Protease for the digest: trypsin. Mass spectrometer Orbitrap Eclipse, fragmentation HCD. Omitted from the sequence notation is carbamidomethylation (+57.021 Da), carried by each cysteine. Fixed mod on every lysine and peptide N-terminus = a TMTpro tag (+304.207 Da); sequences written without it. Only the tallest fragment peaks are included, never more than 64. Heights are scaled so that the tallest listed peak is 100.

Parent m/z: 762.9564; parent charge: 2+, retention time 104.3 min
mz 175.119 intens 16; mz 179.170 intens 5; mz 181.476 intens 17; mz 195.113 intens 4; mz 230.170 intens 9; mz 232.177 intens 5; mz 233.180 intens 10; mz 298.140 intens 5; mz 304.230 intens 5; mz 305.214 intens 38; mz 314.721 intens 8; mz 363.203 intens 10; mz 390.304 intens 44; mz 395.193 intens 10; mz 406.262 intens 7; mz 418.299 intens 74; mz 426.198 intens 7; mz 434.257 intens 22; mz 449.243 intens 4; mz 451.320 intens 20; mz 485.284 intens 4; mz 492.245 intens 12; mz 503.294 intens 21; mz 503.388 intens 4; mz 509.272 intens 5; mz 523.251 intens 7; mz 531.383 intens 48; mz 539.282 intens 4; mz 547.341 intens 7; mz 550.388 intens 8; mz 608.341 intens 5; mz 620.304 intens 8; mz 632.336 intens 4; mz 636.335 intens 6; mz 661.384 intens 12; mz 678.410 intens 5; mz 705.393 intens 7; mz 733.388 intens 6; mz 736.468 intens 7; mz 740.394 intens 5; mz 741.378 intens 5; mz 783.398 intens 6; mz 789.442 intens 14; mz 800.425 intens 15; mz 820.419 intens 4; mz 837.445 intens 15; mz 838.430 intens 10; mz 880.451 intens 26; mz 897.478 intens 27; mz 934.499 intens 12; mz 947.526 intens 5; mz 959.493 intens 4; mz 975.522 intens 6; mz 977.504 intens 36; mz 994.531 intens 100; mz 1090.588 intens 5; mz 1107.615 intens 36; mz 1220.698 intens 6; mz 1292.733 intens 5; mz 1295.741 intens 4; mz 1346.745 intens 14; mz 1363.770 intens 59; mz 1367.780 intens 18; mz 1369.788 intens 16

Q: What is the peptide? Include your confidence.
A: ILPPPAEQLSR (0.99)

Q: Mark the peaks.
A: [(994.531, "y9"), (418.299, "b1"), (531.383, "b2"), (390.304, "a1"), (305.214, "tag ion"), (977.504, "y9-NH3"), (1107.615, "y10"), (897.478, "y8"), (880.451, "y8-NH3"), (503.294, "y4"), (175.119, "y1"), (800.425, "y7"), (492.245, "int PPPAE"), (363.203, "int PPPA"), (395.193, "int PPAE"), (620.304, "int PPPAEQ"), (523.251, "int PPAEQ"), (426.198, "int PAEQ"), (636.335, "int PPAEQL"), (783.398, "y7-NH3"), (298.140, "int PAE"), (1090.588, "y10-NH3"), (503.388, "a2"), (449.243, "y8^2"), (539.282, "int PAEQL"), (632.336, "y5"), (195.113, "int PP"), (485.284, "y4-H2O")]

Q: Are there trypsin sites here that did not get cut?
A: There are none.